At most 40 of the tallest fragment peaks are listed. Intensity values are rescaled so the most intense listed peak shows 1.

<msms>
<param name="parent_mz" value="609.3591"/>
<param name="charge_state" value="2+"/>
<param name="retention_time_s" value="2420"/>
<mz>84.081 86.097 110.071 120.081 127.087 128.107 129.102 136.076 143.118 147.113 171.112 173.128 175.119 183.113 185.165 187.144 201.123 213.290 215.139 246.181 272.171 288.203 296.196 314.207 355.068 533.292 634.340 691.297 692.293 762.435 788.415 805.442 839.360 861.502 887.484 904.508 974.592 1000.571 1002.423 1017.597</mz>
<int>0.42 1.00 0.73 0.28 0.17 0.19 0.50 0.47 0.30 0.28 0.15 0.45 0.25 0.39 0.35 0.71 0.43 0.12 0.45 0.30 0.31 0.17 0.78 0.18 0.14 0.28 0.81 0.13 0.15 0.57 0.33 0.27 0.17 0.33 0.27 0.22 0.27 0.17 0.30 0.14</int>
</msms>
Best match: VTLVK[Carbamyl]TGTEVK
P(correct): 0.90
Molecular formula: C53H96N14O18 | Precursor error: +0.8 ppm | Share of listed intensity explained: 60% | Bonds covered: 7 of 10 | Organism: Dreissena polymorpha
Fragment ions:
mz,ion
84.081,K-NH3 immonium
86.097,L/I immonium
129.102,y1-H2O
147.113,y1
173.128,a2
183.113,b2-H2O
187.144,int. TL-CO
201.123,b2
215.139,int. TL
246.181,y2
296.196,b3-H2O
314.207,b3
533.292,y5
634.340,y6
788.415,y7-NH3
805.442,y7
887.484,y8-NH3
904.508,y8
1000.571,y9-NH3
1017.597,y9

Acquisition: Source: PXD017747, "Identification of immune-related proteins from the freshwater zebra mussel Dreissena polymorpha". Sample from Dreissena polymorpha. Proteolytic enzyme: trypsin. Which instrument? Q Exactive HF.